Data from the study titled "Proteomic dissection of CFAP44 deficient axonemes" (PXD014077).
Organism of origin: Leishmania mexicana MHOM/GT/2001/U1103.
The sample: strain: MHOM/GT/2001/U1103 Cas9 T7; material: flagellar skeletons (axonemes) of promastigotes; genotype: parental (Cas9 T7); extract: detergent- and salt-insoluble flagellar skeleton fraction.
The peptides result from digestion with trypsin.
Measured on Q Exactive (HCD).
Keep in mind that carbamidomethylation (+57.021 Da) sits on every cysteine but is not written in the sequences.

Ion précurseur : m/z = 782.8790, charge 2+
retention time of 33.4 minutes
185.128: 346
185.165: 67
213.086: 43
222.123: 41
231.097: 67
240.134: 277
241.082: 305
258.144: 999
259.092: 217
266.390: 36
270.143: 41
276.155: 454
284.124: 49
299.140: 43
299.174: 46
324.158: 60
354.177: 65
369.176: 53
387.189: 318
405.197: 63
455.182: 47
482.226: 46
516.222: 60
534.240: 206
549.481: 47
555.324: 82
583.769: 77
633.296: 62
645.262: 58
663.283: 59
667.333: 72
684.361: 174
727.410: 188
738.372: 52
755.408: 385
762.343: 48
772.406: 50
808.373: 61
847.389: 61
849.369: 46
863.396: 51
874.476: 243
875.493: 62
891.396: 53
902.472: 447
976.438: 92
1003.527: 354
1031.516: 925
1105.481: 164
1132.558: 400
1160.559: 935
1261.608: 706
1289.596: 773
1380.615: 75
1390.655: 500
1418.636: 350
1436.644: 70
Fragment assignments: b2 at 185.128 | int. EE-CO at 231.097 | int. EE-H2O at 241.082 | y2-H2O at 258.144 | int. EE at 259.092 | y2 at 276.155 | y3-H2O at 387.189 | y3 at 405.197 | y4 at 534.240 | b5 at 555.324 | y9++ at 583.769 | y5 at 663.283 | b6-NH3 at 667.333 | b6 at 684.361 | a7 at 727.410 | b7-NH3 at 738.372 | b7 at 755.408 | a8 at 874.476 | b8 at 902.472 | b9 at 1031.516 | a10 at 1132.558 | b10 at 1160.559 | a11 at 1261.608 | b11 at 1289.596 | y11 at 1380.615 | a12 at 1390.655 | b12 at 1418.636
Proposed sequence: ALVDREAFEEEEK (0.99)
Mods: none; Molecular formula: C67H105N17O26; Calculated monoisotopic mass: 1563.7417 Da; Precursor mass error: +1.1 ppm; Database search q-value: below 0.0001; From protein: J domain-containing protein (LMXM_34_4630, E9B6Z2); Location: 184-196; Species: Leishmania mexicana; Measured neutral mass: 1563.743 Da; Order not fixed by the main ion series: A1-L2, V3-D4